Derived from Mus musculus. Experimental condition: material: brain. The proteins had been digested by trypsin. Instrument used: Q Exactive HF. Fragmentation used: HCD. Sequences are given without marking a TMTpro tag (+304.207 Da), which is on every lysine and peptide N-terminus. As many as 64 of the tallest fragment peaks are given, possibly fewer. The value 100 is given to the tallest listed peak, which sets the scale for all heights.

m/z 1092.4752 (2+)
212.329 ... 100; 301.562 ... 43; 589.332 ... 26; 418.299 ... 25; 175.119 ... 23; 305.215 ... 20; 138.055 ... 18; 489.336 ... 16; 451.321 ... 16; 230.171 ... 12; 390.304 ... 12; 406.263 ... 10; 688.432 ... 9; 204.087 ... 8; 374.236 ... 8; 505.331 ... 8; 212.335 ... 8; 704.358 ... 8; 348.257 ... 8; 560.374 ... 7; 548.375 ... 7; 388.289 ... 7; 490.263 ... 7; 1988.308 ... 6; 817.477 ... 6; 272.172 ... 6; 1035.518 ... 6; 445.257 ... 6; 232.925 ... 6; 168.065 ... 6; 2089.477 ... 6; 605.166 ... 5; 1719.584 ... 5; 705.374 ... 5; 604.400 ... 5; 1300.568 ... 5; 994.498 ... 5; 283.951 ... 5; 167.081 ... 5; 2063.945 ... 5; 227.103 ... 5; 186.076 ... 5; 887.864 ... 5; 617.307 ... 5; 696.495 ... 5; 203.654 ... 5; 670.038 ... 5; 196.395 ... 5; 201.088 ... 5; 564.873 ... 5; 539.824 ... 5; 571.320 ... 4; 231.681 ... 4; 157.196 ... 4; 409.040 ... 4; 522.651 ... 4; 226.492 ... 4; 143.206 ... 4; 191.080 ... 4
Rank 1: LAAQES[+79.9663]S[+79.9663]EAEDVTVDR
Probability correct: 99%
Modifications: phosphorylation on S6 and phosphorylation on S7
Molecular formula: C77[13C]7H141N21[15N]2O40P2
Theoretical neutral mass: 2182.9357 Da
Share of listed intensity explained: 28%
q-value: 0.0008
Source protein: WASH complex subunit 2 (Washc2, Q6PGL7)
Location: 1043-1058
Species: Mus musculus
Measured neutral mass: 2182.936 Da
Annotated peaks: y1 175.12, tag ion 305.22, a1 390.30, b1 418.30, b2 489.34, y4 490.26, b3 560.37, y5-H2O 571.32, y5 589.33, b4 688.43, y6 704.36, b5 817.48